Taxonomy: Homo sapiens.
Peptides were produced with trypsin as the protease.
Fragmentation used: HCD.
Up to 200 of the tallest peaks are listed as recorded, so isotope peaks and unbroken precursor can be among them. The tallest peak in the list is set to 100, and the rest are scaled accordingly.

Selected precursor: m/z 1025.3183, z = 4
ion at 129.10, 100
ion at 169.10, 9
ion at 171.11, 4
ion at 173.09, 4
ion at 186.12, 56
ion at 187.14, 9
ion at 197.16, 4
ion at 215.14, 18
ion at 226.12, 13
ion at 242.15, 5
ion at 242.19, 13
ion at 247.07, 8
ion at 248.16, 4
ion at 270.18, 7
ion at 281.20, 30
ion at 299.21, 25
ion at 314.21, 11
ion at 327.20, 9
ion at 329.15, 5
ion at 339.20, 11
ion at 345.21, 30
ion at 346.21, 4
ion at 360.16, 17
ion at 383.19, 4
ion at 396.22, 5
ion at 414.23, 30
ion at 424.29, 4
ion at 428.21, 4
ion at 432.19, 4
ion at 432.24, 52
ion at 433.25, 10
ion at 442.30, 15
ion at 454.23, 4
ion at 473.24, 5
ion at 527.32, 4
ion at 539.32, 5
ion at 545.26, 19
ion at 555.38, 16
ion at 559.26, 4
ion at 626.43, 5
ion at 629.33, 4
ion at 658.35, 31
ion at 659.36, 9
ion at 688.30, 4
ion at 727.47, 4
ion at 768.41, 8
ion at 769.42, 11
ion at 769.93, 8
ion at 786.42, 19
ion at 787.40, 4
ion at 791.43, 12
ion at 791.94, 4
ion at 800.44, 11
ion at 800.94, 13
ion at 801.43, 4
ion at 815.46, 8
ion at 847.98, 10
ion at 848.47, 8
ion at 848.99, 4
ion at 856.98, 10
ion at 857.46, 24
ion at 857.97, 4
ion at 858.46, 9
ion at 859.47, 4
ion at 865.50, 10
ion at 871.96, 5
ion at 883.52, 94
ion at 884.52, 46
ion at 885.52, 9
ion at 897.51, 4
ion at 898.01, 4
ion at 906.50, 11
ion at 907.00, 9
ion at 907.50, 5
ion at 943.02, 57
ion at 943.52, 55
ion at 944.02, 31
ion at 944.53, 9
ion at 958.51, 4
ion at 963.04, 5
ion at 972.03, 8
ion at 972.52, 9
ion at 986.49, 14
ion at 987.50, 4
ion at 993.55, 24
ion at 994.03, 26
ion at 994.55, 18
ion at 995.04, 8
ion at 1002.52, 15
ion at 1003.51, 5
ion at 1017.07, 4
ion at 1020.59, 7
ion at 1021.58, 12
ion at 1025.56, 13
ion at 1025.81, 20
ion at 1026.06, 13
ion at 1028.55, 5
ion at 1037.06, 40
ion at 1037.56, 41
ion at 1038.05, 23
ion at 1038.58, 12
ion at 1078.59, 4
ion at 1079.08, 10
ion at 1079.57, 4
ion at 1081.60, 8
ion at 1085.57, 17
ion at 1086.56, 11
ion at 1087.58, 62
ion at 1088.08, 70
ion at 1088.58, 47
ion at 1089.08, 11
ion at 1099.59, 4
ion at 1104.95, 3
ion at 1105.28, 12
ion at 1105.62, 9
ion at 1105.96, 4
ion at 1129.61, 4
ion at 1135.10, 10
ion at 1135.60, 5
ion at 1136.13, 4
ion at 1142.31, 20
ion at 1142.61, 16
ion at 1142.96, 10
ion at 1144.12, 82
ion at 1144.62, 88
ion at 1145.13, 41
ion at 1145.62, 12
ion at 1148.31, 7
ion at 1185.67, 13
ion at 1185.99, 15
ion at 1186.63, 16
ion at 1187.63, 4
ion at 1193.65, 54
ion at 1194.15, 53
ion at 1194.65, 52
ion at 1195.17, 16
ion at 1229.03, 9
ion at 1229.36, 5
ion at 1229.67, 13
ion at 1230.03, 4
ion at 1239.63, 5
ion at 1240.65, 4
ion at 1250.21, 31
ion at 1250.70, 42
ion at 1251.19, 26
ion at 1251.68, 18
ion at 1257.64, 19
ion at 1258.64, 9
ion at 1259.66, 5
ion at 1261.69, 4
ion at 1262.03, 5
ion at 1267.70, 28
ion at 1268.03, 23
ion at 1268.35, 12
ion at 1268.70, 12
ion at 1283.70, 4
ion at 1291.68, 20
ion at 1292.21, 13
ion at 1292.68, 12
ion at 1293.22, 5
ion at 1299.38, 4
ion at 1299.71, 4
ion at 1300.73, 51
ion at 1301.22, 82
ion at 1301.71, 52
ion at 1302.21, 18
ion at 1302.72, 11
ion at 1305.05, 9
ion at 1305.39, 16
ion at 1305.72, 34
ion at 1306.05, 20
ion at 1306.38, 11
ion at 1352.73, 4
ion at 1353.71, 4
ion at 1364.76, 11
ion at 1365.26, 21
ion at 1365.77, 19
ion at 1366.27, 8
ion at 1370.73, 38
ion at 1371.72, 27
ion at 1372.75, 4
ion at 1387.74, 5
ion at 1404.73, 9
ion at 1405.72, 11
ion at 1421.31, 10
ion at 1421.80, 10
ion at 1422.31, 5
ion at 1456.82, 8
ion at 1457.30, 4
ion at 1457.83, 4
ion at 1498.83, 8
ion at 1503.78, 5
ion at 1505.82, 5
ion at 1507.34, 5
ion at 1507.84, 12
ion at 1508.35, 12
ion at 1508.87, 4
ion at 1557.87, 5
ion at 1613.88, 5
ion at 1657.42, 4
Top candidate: GKIDMLQAEVTALKTLVITSTPASPNRELHPQLLSPTK
Conf.: 99%
Molecular formula: C181H309N49O56S | Precursor error: -2.9 ppm | Matched intensity: 70% | Backbone bonds with an ion: 27 of 37 | Source protein: Guanine nucleotide exchange factor for Rab-3A (RAB3IL1, Q8TBN0) | Residues: 145-182 | Species: Homo sapiens
Peak annotations:
129.10: y1-H2O
169.10: b2-NH3
173.09: internal TA
186.12: b2
187.14: internal TL-CO
215.14: internal TL
226.12: internal PQ
242.15: internal LQ
242.19: internal KI
247.07: internal DM
248.16: y2
281.20: b3-H2O
299.21: b3
314.21: internal TLV
327.20: y3-H2O
329.15: internal QAE
339.20: internal PQL
345.21: y3
346.21: y3 isotope
360.16: internal IDM
396.22: b4-H2O
414.23: b4
428.21: internal QAEV
432.24: y4
433.25: y4 isotope
442.30: internal KTLV
473.24: internal IDML
527.32: y5-H2O
539.32: internal PQLLS
629.33: b12^2
658.35: b6
768.41: b7-H2O
786.42: b7
791.43: b15-H2O^2
791.94: b15-H2O^2 isotope
800.44: b15^2
800.94: b15^2 isotope
815.46: y14^2
847.98: b16-H2O^2
848.47: b16-H2O^2 isotope
856.98: b16^2
857.46: b8
858.46: b8 isotope
859.47: b8 2nd isotope
865.50: y8-H2O
883.52: y8
884.52: y8 isotope
885.52: y8 2nd isotope
897.51: b17-H2O^2
898.01: b17-H2O^2 isotope
906.50: b17^2
907.00: b17^2 isotope
907.50: b17^2 2nd isotope
943.02: y17^2
943.52: y17^2 isotope
944.02: y17^2 2nd isotope
986.49: b9
987.50: b9 isotope
993.55: y18^2
1020.59: y9
1028.55: y19-NH3^2
1037.06: y19^2
1037.56: y19^2 isotope
1038.05: y19^2 2nd isotope
1078.59: y20-H2O^2
1079.08: y20-NH3^2
1079.57: y20-NH3^2 isotope
1085.57: b10
1087.58: y20^2
1088.08: y20^2 isotope
1088.58: y20^2 2nd isotope
1089.08: y20^2 3rd isotope
1104.95: b31^3
1105.28: b31^3 isotope
1105.62: b31^3 2nd isotope
1105.96: b31^3 3rd isotope
1135.10: y21-H2O^2
1135.60: y21-H2O^2 isotope
1144.12: y21^2
1144.62: y21^2 isotope
1145.13: y21^2 2nd isotope
1145.62: y21^2 3rd isotope
1193.65: y22^2
1194.15: y22^2 isotope
1194.65: y22^2 2nd isotope
1229.03: y34^3
1229.36: y34^3 isotope
1239.63: b12-H2O
1250.21: y23^2
1257.64: b12
1258.64: b12 isotope
1283.70: b25^2
1292.21: y24-NH3^2
1300.73: y24^2
1305.05: y36^3
1305.39: y36^3 isotope
1305.72: y36^3 2nd isotope
1306.05: y36^3 3rd isotope
1352.73: b13-H2O
1353.71: b13-NH3
1364.76: y25^2
1365.26: y25^2 isotope
1365.77: y25^2 2nd isotope
1366.27: y25^2 3rd isotope
1370.73: b13
1421.31: y26^2
1421.80: y26^2 isotope
1422.31: y26^2 2nd isotope
1456.82: y27^2
1498.83: b14
1507.34: y28^2
1507.84: y28^2 isotope
1508.35: y28^2 2nd isotope